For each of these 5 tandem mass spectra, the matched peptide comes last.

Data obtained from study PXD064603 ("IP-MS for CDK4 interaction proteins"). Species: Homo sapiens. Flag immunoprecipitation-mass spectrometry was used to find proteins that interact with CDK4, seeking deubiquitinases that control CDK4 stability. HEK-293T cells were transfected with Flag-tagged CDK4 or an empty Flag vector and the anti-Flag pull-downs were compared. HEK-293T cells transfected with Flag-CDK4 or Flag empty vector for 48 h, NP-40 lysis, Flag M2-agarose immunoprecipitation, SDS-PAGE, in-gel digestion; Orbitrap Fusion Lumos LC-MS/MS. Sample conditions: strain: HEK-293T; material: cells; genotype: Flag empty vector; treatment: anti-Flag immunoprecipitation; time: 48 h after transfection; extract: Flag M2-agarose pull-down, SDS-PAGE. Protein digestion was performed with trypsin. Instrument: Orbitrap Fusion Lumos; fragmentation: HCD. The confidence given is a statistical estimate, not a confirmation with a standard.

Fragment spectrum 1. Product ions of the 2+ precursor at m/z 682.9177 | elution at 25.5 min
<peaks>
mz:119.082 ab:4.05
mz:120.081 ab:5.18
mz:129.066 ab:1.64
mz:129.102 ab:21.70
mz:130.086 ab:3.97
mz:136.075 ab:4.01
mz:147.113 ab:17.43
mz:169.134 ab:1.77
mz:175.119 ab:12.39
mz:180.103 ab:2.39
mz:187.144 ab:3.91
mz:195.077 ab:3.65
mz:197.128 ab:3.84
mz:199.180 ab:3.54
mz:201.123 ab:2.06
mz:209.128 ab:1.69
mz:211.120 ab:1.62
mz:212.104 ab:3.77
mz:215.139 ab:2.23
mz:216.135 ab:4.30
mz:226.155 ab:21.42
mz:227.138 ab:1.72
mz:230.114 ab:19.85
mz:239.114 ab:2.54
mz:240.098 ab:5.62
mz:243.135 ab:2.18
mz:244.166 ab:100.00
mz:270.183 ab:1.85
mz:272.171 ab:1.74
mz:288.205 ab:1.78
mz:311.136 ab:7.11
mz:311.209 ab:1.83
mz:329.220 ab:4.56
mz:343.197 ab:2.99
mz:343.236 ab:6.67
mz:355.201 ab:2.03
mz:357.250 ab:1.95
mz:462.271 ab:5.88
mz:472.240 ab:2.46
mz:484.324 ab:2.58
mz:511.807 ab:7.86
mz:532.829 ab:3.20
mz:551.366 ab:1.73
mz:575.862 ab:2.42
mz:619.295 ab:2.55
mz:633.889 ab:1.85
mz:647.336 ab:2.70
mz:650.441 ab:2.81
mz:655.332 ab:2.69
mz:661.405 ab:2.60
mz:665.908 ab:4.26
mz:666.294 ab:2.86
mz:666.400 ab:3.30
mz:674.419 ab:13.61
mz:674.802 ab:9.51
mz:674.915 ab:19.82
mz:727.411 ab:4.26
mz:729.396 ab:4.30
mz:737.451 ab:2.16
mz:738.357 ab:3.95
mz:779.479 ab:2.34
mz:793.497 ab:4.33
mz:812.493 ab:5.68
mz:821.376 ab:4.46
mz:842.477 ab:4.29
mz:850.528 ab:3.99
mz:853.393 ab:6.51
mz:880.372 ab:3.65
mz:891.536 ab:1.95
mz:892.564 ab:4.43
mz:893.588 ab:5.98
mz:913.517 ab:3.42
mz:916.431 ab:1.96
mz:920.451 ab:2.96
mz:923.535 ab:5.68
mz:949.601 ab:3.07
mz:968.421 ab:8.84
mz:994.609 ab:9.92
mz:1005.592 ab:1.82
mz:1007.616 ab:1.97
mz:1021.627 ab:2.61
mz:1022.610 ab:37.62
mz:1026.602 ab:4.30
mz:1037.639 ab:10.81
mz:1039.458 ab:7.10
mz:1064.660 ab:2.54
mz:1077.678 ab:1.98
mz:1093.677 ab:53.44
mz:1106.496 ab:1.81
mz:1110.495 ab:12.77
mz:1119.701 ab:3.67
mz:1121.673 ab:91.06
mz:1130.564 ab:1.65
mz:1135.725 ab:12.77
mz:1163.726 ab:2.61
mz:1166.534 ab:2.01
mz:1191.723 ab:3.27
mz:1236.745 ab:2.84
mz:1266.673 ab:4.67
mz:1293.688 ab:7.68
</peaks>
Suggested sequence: TQLEVRPVVVPK
Match probability: 98%
Mods: none | Protein's organism: Homo sapiens
Annotation: 244.166 is y2, 1121.673 is b10, 1093.677 is a10, 1022.610 is b9, 129.102 is y1-18, 226.155 is y2-18, 230.114 is b2, 147.113 is y1, 1135.725 is y10, 994.609 is a9, 511.807 is b9^2, 343.236 is y3, 893.588 is y8, 462.271 is b8^2, 923.535 is b8, 727.411 is b6, 130.086 is y1-17, 197.128 is int PV, 212.104 is b2-18, 343.197 is b3, 472.240 is b4, 215.139 is int LE-28, 243.135 is int LE, 355.201 is b6-18^2, 169.134 is int PV-28, 227.138 is y2-17

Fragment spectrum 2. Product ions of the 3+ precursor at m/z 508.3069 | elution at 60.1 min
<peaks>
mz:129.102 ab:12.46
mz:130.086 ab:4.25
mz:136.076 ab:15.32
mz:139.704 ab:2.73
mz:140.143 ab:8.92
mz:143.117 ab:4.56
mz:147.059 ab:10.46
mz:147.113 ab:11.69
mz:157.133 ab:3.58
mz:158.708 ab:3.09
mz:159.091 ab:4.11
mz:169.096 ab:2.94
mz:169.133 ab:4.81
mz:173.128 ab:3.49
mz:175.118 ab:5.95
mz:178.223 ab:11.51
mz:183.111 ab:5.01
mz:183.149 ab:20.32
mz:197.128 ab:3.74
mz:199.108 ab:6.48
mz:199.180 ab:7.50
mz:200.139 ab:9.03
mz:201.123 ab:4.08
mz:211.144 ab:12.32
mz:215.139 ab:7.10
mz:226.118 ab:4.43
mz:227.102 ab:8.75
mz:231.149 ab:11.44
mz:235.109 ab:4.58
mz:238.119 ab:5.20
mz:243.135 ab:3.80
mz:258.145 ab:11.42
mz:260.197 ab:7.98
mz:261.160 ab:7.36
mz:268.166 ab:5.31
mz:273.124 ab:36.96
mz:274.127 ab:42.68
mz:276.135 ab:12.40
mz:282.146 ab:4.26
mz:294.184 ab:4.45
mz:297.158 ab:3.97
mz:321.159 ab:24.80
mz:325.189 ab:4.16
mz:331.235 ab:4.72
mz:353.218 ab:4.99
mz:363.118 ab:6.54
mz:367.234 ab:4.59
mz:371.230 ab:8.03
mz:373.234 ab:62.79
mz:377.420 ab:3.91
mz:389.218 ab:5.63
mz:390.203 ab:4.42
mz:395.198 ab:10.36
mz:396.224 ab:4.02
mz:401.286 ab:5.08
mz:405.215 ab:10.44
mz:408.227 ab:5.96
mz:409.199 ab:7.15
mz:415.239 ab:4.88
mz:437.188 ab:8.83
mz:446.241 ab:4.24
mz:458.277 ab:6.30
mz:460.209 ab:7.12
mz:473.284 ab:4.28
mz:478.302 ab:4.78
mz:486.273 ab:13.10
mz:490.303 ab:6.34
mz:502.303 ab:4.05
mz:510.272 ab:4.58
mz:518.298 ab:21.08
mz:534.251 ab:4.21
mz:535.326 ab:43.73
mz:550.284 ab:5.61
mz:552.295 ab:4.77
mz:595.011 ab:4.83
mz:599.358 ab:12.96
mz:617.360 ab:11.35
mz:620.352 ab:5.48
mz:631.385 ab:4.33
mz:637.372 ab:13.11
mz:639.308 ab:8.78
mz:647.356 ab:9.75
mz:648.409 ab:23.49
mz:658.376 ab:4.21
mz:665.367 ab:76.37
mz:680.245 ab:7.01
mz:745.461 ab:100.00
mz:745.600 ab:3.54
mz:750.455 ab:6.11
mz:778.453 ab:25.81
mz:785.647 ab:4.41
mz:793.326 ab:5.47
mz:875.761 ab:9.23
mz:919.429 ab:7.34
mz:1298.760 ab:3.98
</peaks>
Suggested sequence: KELFFLPLGFALK
Match probability: 99%
Mods: none | Protein's organism: Homo sapiens
Annotation: 745.461 is y7, 665.367 is b5, 373.234 is y7^2, 535.326 is y5, 778.453 is b6, 648.409 is y6, 518.298 is b4, 183.149 is int LP-28, 637.372 is a5, 486.273 is int PLGFA, 599.358 is int PLGFAL, 129.102 is y1-18, 276.135 is int GFA, 211.144 is int LP, 147.113 is y1, 258.145 is b2, 647.356 is b5-18, 371.230 is b3, 260.197 is y2, 261.160 is int LF, 215.139 is int EL-28, 490.303 is a4, 750.455 is a6, 408.227 is int LFF, 389.218 is int LGFA, 268.166 is y5^2, 353.218 is b3-18, 478.302 is y4, 331.235 is y3, 390.203 is int ELF, 631.385 is y6-17, 130.086 is y1-17, 502.303 is p-18^3, 243.135 is int EL

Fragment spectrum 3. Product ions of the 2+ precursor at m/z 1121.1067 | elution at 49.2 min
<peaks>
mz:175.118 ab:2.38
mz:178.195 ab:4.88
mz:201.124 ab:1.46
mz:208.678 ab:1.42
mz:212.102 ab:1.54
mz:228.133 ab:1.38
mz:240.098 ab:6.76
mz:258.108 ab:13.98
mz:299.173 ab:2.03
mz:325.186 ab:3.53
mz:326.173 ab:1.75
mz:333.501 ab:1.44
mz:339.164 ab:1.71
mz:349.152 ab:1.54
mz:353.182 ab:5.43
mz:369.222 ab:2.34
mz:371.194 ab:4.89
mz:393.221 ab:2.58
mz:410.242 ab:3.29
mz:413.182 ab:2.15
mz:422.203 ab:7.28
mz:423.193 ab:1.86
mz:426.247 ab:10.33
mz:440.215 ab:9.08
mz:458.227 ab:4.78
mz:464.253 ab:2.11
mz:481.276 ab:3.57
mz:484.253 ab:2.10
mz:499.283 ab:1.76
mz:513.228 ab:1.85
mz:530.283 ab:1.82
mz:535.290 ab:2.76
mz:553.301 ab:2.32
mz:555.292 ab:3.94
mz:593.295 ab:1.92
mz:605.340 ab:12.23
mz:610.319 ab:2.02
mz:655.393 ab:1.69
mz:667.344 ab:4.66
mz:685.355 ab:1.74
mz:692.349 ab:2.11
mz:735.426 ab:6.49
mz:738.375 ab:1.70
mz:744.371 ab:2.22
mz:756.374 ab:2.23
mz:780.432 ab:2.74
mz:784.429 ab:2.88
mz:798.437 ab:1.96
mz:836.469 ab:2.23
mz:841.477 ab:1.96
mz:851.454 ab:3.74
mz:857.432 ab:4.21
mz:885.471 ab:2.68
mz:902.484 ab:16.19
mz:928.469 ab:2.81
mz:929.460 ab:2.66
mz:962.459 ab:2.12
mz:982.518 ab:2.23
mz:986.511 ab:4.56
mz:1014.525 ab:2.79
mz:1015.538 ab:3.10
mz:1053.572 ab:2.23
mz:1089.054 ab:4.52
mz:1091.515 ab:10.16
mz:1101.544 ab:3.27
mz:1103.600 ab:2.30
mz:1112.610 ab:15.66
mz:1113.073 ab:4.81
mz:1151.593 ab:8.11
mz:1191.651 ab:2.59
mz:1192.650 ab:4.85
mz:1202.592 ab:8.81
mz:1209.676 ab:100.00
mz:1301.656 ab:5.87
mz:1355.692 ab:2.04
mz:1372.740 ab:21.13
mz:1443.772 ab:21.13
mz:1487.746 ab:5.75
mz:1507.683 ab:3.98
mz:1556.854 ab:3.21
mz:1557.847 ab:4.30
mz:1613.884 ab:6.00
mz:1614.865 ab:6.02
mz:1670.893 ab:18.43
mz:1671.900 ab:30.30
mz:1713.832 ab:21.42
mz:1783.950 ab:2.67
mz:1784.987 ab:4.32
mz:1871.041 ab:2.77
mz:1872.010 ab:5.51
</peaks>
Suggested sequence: EQISIGGLAYPPLPLHEGPPR
Match probability: 99%
Mods: none | Protein's organism: Homo sapiens
Annotation: 1209.676 is y11, 1671.900 is y16 M+1, 1372.740 is y12, 1443.772 is y13, 1670.893 is y16, 902.484 is y8, 1112.610 is y10, 258.108 is b2, 605.340 is y11^2, 426.247 is y4, 440.215 is b4-18, 240.098 is b2-18, 1613.884 is y15, 353.182 is b3-18, 371.194 is b3, 1192.650 is y11-17, 458.227 is b4, 667.344 is b7-18, 1557.847 is y14 M+1, 555.292 is y5, 851.454 is b9-18, 1556.854 is y14, 928.469 is b18-17^2, 1014.525 is b10-18, 1871.041 is y18, 780.432 is b8-18, 885.471 is y8-17, 1191.651 is y11-18, 175.118 is y1, 369.222 is y3, 553.301 is b5-18, 692.349 is y6, 1355.692 is y12-17, 299.173 is int GGLA, 610.319 is b6-18, 798.437 is b8, 685.355 is b7, 655.393 is int PPLPLH, 201.124 is int IS, 228.133 is int IGG

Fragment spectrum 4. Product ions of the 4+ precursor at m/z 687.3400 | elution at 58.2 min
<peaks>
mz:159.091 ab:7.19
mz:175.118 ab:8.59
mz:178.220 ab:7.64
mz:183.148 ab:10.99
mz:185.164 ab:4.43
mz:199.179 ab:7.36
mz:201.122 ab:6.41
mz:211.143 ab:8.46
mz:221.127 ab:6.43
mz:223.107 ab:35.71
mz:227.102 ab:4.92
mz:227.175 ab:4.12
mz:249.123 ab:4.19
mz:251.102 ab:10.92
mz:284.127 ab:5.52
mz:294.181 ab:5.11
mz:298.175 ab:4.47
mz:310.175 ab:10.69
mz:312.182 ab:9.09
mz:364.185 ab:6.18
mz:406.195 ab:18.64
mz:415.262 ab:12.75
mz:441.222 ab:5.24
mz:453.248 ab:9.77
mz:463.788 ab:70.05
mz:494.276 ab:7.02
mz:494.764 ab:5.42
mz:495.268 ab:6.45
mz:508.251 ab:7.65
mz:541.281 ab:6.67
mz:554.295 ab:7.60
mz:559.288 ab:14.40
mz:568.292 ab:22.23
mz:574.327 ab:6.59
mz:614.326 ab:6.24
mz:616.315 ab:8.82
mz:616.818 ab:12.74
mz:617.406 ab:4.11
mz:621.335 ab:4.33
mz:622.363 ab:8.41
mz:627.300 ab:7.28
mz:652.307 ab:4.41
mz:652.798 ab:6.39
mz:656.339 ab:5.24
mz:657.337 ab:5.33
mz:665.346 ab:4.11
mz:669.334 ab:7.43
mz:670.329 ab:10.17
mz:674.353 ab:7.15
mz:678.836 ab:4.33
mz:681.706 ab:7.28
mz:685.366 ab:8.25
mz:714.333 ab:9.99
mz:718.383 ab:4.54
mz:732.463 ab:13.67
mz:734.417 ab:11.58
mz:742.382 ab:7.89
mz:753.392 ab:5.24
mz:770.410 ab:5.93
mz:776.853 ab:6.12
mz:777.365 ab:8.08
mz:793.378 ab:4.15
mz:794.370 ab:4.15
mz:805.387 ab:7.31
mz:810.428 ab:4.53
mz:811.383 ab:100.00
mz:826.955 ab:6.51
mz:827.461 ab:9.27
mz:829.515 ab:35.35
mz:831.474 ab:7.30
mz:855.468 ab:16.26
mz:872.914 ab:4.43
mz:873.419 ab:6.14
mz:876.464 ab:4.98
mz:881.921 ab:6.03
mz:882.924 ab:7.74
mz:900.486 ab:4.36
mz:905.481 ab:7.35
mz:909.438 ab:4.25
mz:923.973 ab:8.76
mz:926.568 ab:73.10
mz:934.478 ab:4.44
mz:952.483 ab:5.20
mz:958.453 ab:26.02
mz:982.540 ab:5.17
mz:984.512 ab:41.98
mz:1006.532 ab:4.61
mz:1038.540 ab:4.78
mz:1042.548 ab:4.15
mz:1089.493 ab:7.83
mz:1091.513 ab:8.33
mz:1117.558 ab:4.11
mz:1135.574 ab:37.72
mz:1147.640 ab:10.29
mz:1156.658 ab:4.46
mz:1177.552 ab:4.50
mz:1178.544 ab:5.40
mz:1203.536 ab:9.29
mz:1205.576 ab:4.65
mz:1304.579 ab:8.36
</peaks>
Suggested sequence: SYLIHAGLEPLTFTNMFPSWEHR
Match probability: 99%
Mods: none | Protein's organism: Homo sapiens
Annotation: 811.383 is y6, 984.512 is b9, 223.107 is a2, 958.453 is y7, 406.195 is y6^2, 855.468 is b8, 251.102 is b2, 714.333 is y5, 1203.536 is y9, 312.182 is y2, 175.118 is y1, 1304.579 is y10, 685.366 is b6, 742.382 is b7, 1089.493 is y8, 627.300 is y4, 159.091 is immonium W, 674.353 is int PLTFTN, 541.281 is b10^2, 652.798 is y10^2, 614.326 is b5, 364.185 is b3, 873.419 is y14-17^2, 776.853 is y12^2, 881.921 is y14^2, 441.222 is y3, 872.914 is y14-18^2, 793.378 is y6-18

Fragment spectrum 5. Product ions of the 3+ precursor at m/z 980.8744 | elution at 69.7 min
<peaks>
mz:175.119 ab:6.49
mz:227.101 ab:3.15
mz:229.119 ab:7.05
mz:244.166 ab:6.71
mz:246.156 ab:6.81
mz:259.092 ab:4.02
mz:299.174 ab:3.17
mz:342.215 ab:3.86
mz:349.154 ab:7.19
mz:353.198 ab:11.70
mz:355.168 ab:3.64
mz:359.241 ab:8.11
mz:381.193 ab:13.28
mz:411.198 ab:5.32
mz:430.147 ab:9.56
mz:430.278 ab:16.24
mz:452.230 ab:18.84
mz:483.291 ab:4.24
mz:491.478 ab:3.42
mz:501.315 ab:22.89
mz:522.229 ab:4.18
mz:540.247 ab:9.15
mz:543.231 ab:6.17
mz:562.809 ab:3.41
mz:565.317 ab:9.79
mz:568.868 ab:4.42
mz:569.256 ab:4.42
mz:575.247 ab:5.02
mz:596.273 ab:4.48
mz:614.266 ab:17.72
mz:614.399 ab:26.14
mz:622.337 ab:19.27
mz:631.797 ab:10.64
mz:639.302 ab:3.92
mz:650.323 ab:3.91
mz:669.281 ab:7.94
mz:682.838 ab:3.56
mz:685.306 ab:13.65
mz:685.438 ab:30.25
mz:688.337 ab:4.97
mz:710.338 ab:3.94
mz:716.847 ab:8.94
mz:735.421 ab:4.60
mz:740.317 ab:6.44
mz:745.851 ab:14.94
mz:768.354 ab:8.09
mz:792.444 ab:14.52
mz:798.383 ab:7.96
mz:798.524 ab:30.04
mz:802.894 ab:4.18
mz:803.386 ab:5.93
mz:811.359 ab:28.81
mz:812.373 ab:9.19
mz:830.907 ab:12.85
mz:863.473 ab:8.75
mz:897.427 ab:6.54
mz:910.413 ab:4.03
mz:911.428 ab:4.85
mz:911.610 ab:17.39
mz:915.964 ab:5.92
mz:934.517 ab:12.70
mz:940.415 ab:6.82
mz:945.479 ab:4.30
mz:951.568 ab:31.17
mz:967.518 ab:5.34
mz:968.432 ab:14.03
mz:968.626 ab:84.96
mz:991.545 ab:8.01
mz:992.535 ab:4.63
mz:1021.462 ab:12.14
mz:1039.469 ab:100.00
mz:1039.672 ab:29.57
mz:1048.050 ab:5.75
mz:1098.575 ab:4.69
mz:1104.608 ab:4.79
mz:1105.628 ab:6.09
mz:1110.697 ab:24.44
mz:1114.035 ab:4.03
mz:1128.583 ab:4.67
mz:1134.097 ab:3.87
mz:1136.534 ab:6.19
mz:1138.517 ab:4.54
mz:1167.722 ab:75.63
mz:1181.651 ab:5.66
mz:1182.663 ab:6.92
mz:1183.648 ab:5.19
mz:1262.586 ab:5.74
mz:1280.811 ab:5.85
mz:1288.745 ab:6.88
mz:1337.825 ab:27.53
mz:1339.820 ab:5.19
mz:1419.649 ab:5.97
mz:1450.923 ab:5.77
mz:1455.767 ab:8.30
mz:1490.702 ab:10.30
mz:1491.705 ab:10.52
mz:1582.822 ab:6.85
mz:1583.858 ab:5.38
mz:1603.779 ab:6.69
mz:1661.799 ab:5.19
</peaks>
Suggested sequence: VEPGGGAAEEAAPPWALGLGAAGLLALAALAR
Match probability: 99%
Mods: none | Protein's organism: Homo sapiens
Annotation: 1039.469 is b12, 968.626 is y10, 1167.722 is y13, 951.568 is y20^2, 685.438 is y7, 798.524 is y8, 1039.672 is y11, 1337.825 is y15, 614.399 is y6, 1110.697 is y12, 501.315 is y5, 622.337 is int PPWALG, 452.230 is int APPW, 911.610 is y9, 430.278 is y4, 968.432 is b11, 381.193 is int PPW, 1021.462 is b12-18, 1491.705 is b16 M+1, 1490.702 is b16, 565.317 is int PPWAL, 359.241 is y3, 768.354 is b9, 229.119 is b2, 246.156 is y2, 1603.779 is b17, 175.119 is y1, 1136.534 is b13, 1419.649 is b15, 1280.811 is y14, 1450.923 is y16, 411.198 is int PGGGAA, 259.092 is int EE, 639.302 is b8, 342.215 is y3-17, 299.174 is int GLGA, 227.101 is int EP